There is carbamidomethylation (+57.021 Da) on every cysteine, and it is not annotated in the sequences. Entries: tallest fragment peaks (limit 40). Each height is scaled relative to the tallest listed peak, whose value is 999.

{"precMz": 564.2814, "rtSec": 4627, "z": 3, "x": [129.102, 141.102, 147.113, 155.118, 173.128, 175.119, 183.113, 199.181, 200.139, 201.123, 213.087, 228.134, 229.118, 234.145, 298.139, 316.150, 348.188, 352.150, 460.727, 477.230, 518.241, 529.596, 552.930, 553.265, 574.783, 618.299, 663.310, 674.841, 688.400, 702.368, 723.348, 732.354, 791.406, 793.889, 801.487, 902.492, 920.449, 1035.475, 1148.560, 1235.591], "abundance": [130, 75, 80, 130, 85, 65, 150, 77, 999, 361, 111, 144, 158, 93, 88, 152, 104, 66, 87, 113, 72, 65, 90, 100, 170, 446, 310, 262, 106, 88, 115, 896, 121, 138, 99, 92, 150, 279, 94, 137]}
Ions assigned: 147.113 (y1), 234.145 (y2), 348.188 (y3), 477.230 (y4), 663.310 (y5), 791.406 (y6), 920.449 (y7), 460.727 (y7++), 1035.475 (y8), 518.241 (y8++), 1148.560 (y9), 574.783 (y9++), 1235.591 (y10), 618.299 (y10++), 674.841 (y11++), 732.354 (y12++), 228.134 (b2), 129.102 (y1-H2O), 723.348 (y12-H2O++), 200.139 (a2), 173.128 (int(LS-CO)), 183.113 (int(LS-H2O)), 201.123 (int(LS)), 229.118 (int(ID)), 298.139 (int(DLS-H2O)), 316.150 (int(DLS))
Putative IDs:
1. NIDLSLDEKWENSK [99%]
Formula: C73H115N19O27 | Calculated monoisotopic mass: 1689.8210 Da | Precursor mass error: +0.8 ppm | Explained intensity: 82% | Protein: PAB1-binding protein 1 (PBP1, P53297) | Position in protein: 132-145 | Species: Saccharomyces cerevisiae | Neutral mass: 1689.822 Da | Residues whose order the peaks leave open: N1-I2

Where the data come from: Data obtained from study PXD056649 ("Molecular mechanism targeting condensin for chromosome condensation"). Organism(s): Saccharomyces cerevisiae. Crosslinking mass spectrometry of recombinant budding yeast proteins to map how the shugoshin Sgo1 binds the condensin subunit Ycg1. Full-length Sgo1 with the condensin holo-complex, and an Sgo1 fragment (350-590) with a Ycg1-Brn1 subcomplex, were crosslinked with BS3 or EDC and the crosslinked bands were digested and analysed. Conditions of this sample: material: recombinant full-length Sgo1 with condensin holo-complex; treatment: BS3 crosslinking; extract: gel band, GluC then trypsin digest. Enzymatic digestion was performed using trypsin. The instrument was Orbitrap Fusion Lumos.